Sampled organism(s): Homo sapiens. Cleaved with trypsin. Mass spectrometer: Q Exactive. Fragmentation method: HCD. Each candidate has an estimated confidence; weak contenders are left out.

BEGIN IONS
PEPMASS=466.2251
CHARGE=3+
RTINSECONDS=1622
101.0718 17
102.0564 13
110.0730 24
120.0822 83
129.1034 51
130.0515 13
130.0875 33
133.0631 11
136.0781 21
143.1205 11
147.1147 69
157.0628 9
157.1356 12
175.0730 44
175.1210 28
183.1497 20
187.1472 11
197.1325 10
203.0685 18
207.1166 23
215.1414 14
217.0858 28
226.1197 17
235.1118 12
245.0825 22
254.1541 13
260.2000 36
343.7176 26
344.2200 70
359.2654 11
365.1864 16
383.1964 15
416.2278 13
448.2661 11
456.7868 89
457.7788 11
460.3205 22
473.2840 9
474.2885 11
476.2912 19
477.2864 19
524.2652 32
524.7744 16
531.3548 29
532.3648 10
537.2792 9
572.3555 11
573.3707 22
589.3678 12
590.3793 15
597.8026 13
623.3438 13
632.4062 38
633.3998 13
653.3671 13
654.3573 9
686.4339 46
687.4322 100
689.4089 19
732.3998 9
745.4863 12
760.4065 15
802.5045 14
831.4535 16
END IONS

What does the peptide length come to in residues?
Residue count: 12.

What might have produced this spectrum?
#1 DSFSEAHSEFLK, probability 0.99

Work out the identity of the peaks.
y1: 147.1147
y2: 260.2000
y5: 623.3438
y6: 760.4065
y7: 831.4535
y7(2+): 416.2278
y9(2+): 524.2652
y10(2+): 597.8026
b2: 203.0685
y1-18: 129.1034
y1-17: 130.0875
a2: 175.0730
immonium E: 102.0564
immonium H: 110.0730
immonium F: 120.0822

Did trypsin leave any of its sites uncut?
Zero missed sites.

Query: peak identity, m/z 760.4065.
That peak, m/z 760.4065, is y6: the last 6 residues (HSEFLK), charge 1+.